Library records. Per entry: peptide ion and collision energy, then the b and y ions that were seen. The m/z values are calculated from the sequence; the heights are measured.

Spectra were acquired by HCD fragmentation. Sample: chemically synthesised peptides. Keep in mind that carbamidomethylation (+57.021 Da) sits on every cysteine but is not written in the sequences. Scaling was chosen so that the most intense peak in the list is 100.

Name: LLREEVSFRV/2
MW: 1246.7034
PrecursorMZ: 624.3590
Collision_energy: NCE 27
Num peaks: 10
383.277 35 b3
511.275 35 y8(2+)
565.819 100 b9(2+)
567.817 27 y9(2+)
607.356 97 y5
641.362 57 b5
736.399 26 y6
827.462 20 b7
865.441 46 y7
974.531 26 b8

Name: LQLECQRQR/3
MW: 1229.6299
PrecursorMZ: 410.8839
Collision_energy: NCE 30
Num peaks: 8
175.119 13 y1
242.150 9 b2
294.172 1 y4(2+)
303.178 3 y2
374.188 14 y5(2+)
438.709 15 y6(2+)
495.251 100 y7(2+)
559.280 45 y8(2+)

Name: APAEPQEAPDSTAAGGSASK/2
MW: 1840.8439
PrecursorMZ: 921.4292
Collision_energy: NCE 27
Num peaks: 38
147.113 2 y1
169.097 9 b2
234.145 5 y2
240.134 11 b3
305.182 3 y3
369.177 60 b4
392.214 2 y4
449.235 3 y5
506.257 11 y6
524.749 1 y12(2+)
577.294 7 y7
594.288 6 b6
624.789 1 y14(2+)
648.331 4 y8
688.818 1 y15(2+)
723.331 16 b7
737.344 100 y16(2+)
749.379 3 y9
794.368 23 b8
801.866 7 y17(2+)
836.411 11 y10
837.384 4 y18(2+)
885.911 17 y19(2+)
891.421 1 b9
951.438 2 y11
1006.448 4 b10
1048.491 58 y12
1093.480 1 b11
1119.528 23 y13
1194.527 1 b12
1248.570 11 y14
1265.564 2 b13
1336.602 3 b14
1376.629 3 y15
1393.623 1 b15
1473.682 53 y16
1602.724 1 y17
1673.761 3 y18

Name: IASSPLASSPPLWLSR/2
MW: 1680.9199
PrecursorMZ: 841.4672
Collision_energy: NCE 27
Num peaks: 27
175.119 6 y1
185.128 18 b2
262.151 8 y2
272.160 7 b3
359.193 8 b4
375.235 11 y3
456.245 18 b5
561.314 8 y4
569.329 7 b6
640.366 9 b7
662.375 64 y12(2+)
674.398 3 y5
705.891 10 y13(2+)
727.398 3 b8
749.407 3 y14(2+)
771.451 8 y6
784.925 15 y15(2+)
814.430 5 b9
868.504 100 y7
955.536 50 y8
1042.568 87 y9
1113.605 50 y10
1226.689 11 y11
1323.742 59 y12
1410.774 5 y13
1497.806 6 y14
1568.843 2 y15

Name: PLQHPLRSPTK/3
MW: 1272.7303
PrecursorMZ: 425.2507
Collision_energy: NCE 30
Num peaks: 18
147.113 40 y1
173.110 3 y3(2+)
211.144 25 b2
238.634 9 b4(2+)
248.160 5 y2
339.203 25 b3
345.213 4 y3
399.745 68 y7(2+)
465.269 8 b8(2+)
468.275 64 y8(2+)
476.262 14 b4
532.304 33 y9(2+)
564.320 14 b10(2+)
588.346 5 y5
588.846 97 y10(2+)
701.430 6 y6
798.483 100 y7
935.542 12 y8

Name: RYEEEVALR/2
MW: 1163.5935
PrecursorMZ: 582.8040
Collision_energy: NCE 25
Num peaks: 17
175.119 100 y1
288.203 4 y2
320.172 4 b2
359.240 4 y3
403.688 5 b6(2+)
439.206 14 b7(2+)
449.214 30 b3
458.309 60 y4
578.257 34 b4
587.351 36 y5
707.299 58 b5
716.394 31 y6
806.368 26 b6
845.436 16 y7
877.405 43 b7
990.489 73 b8
1008.500 42 y8

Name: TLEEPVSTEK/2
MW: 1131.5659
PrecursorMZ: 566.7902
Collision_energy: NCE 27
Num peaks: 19
147.113 2 y1
215.139 48 b2
276.155 1 y2
330.682 9 y6(2+)
344.182 12 b3
377.203 2 y3
395.203 1 y7(2+)
459.724 2 y8(2+)
464.235 9 y4
473.224 6 b4
516.266 3 y9(2+)
563.304 1 y5
570.277 1 b5
660.356 52 y6
669.345 1 b6
756.377 1 b7
789.399 25 y7
918.441 100 y8
1031.526 2 y9

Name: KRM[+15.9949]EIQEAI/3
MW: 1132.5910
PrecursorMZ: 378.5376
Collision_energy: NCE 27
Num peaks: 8
132.102 100 y1
203.139 10 y2
337.686 17 b5(2+)
401.716 38 b6(2+)
466.237 64 b7(2+)
501.755 41 b8(2+)
561.281 8 b4
674.365 11 b5

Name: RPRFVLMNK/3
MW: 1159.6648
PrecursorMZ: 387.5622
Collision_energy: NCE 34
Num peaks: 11
131.081 4 y2(2+)
147.113 100 y1
205.635 11 b3(2+)
261.156 8 y2
279.169 9 b4(2+)
328.703 23 b5(2+)
385.245 30 b6(2+)
450.765 15 b7(2+)
507.787 9 b8(2+)
656.399 3 b5
769.483 9 b6

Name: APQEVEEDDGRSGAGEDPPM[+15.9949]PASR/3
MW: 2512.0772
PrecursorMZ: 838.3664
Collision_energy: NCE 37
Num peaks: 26
169.097 19 b2
175.119 8 y1
262.151 1 y2
297.156 9 b3
333.188 1 y3
337.668 2 y6(2+)
386.195 9 y7(2+)
426.198 21 b4
430.241 16 y4
525.267 5 b5
577.276 2 y5
654.309 2 b6
674.329 6 y6
750.847 9 y15(2+)
771.382 100 y7
808.360 4 y16(2+)
865.874 2 y17(2+)
871.859 1 b17(2+)
886.409 1 y8
898.379 8 b8
930.395 5 y18(2+)
994.916 6 y19(2+)
1044.450 4 y20(2+)
1108.972 3 y21(2+)
1173.001 1 y22(2+)
1287.563 1 y13

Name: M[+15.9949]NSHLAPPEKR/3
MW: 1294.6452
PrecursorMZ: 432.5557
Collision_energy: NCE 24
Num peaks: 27
152.111 1 y2(2+)
175.119 4 y1
243.592 1 b4(2+)
262.086 4 b2
265.158 4 y4(2+)
300.134 19 b5(2+)
303.214 11 y2
313.685 100 y5(2+)
335.652 21 b6(2+)
349.118 1 b3
349.203 8 y6(2+)
384.179 3 b7(2+)
405.745 3 y7(2+)
432.257 22 y3
474.275 7 y8(2+)
486.177 15 b4
497.227 1 b9(2+)
517.791 15 y9(2+)
529.309 52 y4
574.812 13 y10(2+)
599.261 13 b5
626.362 61 y5
670.298 34 b6
697.399 9 y6
767.350 1 b7
810.483 3 y7
993.446 1 b9

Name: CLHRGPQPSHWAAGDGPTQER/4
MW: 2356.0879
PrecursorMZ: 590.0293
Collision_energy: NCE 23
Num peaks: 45
175.119 2 y1
274.122 3 b2
304.162 1 y2
315.664 8 y5(2+)
316.161 2 b8(3+)
344.175 6 y6(2+)
401.688 2 y7(2+)
411.181 1 b3
425.211 3 b7(2+)
430.199 1 y8(2+)
432.220 2 y3
452.884 14 b11(3+)
465.717 2 y9(2+)
471.216 2 y13(3+)
476.563 37 b12(3+)
500.242 23 b13(3+)
501.236 3 y10(2+)
519.249 8 b14(3+)
533.268 4 y4
546.254 1 y15(3+)
557.592 19 b15(3+)
567.282 2 b4
576.599 15 b16(3+)
578.605 1 y16(3+)
585.783 100 b10(2+)
594.276 6 y11(2+)
630.321 11 y5
649.645 3 y18(3+)
678.823 2 b11(2+)
687.342 14 y6
695.332 17 y19(3+)
714.341 5 b12(2+)
721.356 2 b6
728.333 1 b20(3+)
733.026 1 y20(3+)
749.860 4 b13(2+)
754.847 3 y14(2+)
778.370 2 b14(2+)
802.369 6 y7
835.884 5 b15(2+)
849.415 1 b7
859.390 15 y8
864.395 8 b16(2+)
930.428 20 y9
1001.465 4 y10

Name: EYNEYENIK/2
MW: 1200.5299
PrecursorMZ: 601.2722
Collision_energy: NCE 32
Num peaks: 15
147.113 40 y1
260.197 24 y2
293.113 25 b2
333.676 1 y5(2+)
374.240 48 y3
407.156 39 b3
455.219 1 y7(2+)
503.282 67 y4
536.199 12 b4
536.751 1 y8(2+)
666.346 100 y5
699.262 1 b5
795.388 43 y6
909.431 67 y7
1072.495 3 y8